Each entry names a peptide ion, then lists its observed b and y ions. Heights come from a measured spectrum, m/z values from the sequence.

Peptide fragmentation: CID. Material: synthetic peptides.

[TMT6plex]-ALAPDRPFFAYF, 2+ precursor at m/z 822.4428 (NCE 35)
- mz 301.207 intensity 36 b1
- mz 329.150 intensity 5 y2
- mz 414.291 intensity 52 b2
- mz 427.258 intensity 8 b6^2
- mz 485.328 intensity 66 b3
- mz 547.255 intensity 1 y4
- mz 549.319 intensity 8 b8^2
- mz 582.381 intensity 2 b4
- mz 615.801 intensity 2 y10^2
- mz 622.853 intensity 24 b9^2
- mz 658.372 intensity 76 b10^2
- mz 672.343 intensity 1 y11^2
- mz 694.324 intensity 1 y5
- mz 697.408 intensity 77 b5
- mz 739.903 intensity 100 b11^2
- mz 791.376 intensity 19 y6
- mz 853.509 intensity 15 b6
- mz 947.477 intensity 92 y7
- mz 1062.504 intensity 3 y8
- mz 1097.630 intensity 4 b8
- mz 1159.557 intensity 81 y9
- mz 1230.594 intensity 39 y10
- mz 1244.699 intensity 5 b9
- mz 1315.736 intensity 12 b10
- mz 1343.678 intensity 35 y11
- mz 1478.799 intensity 1 b11

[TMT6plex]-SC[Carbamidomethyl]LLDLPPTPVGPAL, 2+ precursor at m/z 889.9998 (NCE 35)
- mz 300.192 intensity 1 y3
- mz 357.213 intensity 4 y4
- mz 553.334 intensity 12 y6
- mz 703.401 intensity 2 b4
- mz 751.435 intensity 1 y8
- mz 818.428 intensity 3 b5
- mz 848.488 intensity 93 y9
- mz 931.512 intensity 100 b6
- mz 961.572 intensity 1 y10
- mz 1028.565 intensity 1 b7
- mz 1076.599 intensity 1 y11
- mz 1226.665 intensity 14 b9
- mz 1422.786 intensity 6 b11
- mz 1479.808 intensity 2 b12

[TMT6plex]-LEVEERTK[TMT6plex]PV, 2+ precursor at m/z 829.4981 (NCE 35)
- mz 343.254 intensity 8 b1
- mz 472.297 intensity 21 b2
- mz 479.798 intensity 6 y6^2
- mz 543.803 intensity 4 b7^2
- mz 544.319 intensity 2 y7^2
- mz 571.365 intensity 9 b3
- mz 572.397 intensity 7 y3
- mz 593.853 intensity 10 y8^2
- mz 658.375 intensity 2 y9^2
- mz 673.445 intensity 10 y4
- mz 700.408 intensity 45 b4
- mz 722.432 intensity 100 b8^2
- mz 770.959 intensity 6 b9^2
- mz 958.588 intensity 26 y6
- mz 985.552 intensity 6 b6
- mz 1086.599 intensity 4 b7
- mz 1087.631 intensity 10 y7
- mz 1186.699 intensity 13 y8
- mz 1315.742 intensity 10 y9
- mz 1443.857 intensity 3 b8

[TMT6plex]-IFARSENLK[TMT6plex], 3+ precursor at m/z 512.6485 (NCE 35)
- mz 188.642 intensity 4 y1^2
- mz 343.254 intensity 22 b1
- mz 359.234 intensity 52 b4^2
- mz 376.276 intensity 93 y1
- mz 402.750 intensity 11 b5^2
- mz 410.242 intensity 7 y5^2
- mz 467.271 intensity 100 b6^2
- mz 488.293 intensity 15 y6^2
- mz 489.360 intensity 56 y2
- mz 490.323 intensity 30 b2
- mz 523.811 intensity 26 y7^2
- mz 561.360 intensity 26 b3
- mz 580.835 intensity 15 b8^2
- mz 597.346 intensity 89 y8^2
- mz 603.403 intensity 78 y3
- mz 732.445 intensity 11 y4
- mz 819.477 intensity 22 y5

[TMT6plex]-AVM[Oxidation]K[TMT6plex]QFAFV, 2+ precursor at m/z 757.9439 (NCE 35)
- mz 301.207 intensity 7 b1
- mz 400.276 intensity 8 b2
- mz 452.788 intensity 2 b4^2
- mz 483.260 intensity 2 y4
- mz 484.792 intensity 9 y6^2
- mz 516.817 intensity 10 b5^2
- mz 547.311 intensity 2 b3
- mz 558.310 intensity 19 y7^2
- mz 590.352 intensity 32 b6^2
- mz 607.844 intensity 4 y8^2
- mz 611.319 intensity 1 y5
- mz 625.870 intensity 78 b7^2
- mz 699.404 intensity 100 b8^2
- mz 904.569 intensity 2 b4
- mz 968.577 intensity 5 y6
- mz 1032.628 intensity 1 b5
- mz 1115.612 intensity 5 y7
- mz 1179.696 intensity 1 b6
- mz 1214.681 intensity 4 y8

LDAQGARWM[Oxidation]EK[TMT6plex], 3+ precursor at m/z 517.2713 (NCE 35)
- mz 229.118 intensity 12 b2
- mz 300.155 intensity 5 b3
- mz 326.681 intensity 1 y3^2
- mz 356.690 intensity 1 b7^2
- mz 376.276 intensity 6 y1
- mz 419.720 intensity 9 y4^2
- mz 428.214 intensity 7 b4
- mz 449.730 intensity 2 b8^2
- mz 485.235 intensity 4 b5
- mz 497.771 intensity 17 y5^2
- mz 505.318 intensity 15 y2
- mz 533.289 intensity 11 y6^2
- mz 556.273 intensity 2 b6
- mz 561.800 intensity 100 y7^2
- mz 587.769 intensity 3 b10^2
- mz 625.829 intensity 27 y8^2
- mz 652.354 intensity 3 y3
- mz 661.348 intensity 53 y9^2
- mz 712.374 intensity 4 b7
- mz 718.861 intensity 17 y10^2